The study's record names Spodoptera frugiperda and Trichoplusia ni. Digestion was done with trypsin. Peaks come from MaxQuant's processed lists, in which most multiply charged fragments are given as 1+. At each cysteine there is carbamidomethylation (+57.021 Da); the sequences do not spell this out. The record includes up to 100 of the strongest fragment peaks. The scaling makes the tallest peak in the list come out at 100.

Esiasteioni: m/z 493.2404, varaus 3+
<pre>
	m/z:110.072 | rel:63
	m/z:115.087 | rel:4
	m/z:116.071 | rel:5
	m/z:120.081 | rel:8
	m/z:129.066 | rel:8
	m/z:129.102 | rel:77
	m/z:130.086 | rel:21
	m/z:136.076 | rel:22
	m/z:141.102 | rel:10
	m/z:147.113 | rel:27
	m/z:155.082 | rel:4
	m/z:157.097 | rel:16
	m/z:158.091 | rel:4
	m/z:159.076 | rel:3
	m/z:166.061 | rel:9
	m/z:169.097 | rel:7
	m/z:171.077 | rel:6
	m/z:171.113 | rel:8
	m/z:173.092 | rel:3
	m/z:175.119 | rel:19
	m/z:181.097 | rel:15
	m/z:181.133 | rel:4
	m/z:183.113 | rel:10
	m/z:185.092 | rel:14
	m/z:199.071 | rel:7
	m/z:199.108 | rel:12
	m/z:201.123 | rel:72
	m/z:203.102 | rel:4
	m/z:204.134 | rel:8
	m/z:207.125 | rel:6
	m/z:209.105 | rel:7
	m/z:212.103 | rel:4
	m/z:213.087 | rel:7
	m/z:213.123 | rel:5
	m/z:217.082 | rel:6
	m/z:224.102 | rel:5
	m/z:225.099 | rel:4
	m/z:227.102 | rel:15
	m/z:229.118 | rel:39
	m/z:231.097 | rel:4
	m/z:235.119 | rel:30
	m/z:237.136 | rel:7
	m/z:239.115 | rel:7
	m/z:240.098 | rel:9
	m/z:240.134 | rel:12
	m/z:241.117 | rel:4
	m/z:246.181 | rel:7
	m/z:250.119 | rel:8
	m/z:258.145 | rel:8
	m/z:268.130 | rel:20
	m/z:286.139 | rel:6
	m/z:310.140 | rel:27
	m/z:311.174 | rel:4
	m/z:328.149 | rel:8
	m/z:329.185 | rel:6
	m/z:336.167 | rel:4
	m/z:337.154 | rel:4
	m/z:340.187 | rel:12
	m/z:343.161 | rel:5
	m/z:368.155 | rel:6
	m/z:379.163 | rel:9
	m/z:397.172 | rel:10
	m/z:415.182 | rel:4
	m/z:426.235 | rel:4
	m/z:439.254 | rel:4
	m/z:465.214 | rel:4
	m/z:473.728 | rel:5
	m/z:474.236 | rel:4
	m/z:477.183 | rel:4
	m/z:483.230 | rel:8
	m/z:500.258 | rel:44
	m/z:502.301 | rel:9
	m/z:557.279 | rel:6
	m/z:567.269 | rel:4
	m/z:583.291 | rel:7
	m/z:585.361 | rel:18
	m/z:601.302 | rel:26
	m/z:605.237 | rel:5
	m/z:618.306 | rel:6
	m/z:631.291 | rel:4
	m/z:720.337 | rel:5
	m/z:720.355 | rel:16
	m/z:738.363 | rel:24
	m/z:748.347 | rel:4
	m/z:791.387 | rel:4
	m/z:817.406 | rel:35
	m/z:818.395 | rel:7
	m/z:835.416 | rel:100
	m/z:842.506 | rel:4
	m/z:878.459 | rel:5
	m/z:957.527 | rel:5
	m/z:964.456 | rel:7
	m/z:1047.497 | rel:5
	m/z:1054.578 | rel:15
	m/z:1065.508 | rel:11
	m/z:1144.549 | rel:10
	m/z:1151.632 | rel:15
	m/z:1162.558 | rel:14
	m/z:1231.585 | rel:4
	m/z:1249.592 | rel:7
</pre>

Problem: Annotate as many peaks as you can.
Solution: 175.119 y1 +R, 500.258 y4 +PNN, 601.302 y5 +T, 738.363 y6 +H, 835.416 y7 +P, 964.456 y8 +E, 1065.508 y9 +T, 1162.558 y10 +P, 1249.592 y11 +S, 229.118 b2 +VE, 158.091 y1-NH3, 483.230 y4-NH3, 583.291 y5-H2O, 720.355 y6-H2O, 817.406 y7-H2O, 818.395 y7-NH3, 473.728 y8-H2O++, 1047.497 y9-H2O, 1144.549 y10-H2O, 1231.585 y11-H2O, 201.123 a2, 157.097 int(SP-CO), 171.113 int(PT-CO), 181.097 int(PT-H2O), 185.092 int(SP), 199.071 int(ES-H2O), 199.108 int(PT), 203.102 int(TE-CO), 207.125 int(PH-CO), 212.103 int(PN), 213.087 int(TE-H2O), 217.082 int(ES), 227.102 int(EP), 231.097 int(TE), 235.119 int(PH), 239.115 int(HT), 268.130 int(SPT-H2O), 286.139 int(SPT), 310.140 int(PTE-H2O), 328.149 int(PTE), 336.167 int(PHT), 415.182 int(ESPT), 110.072 imm. H

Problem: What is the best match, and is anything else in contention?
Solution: VESPTEPHTPNNR [secure, 99%]

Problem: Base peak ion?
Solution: It is y7 at m/z 835.416: the last 7 residues (PHTPNNR), charge 1+.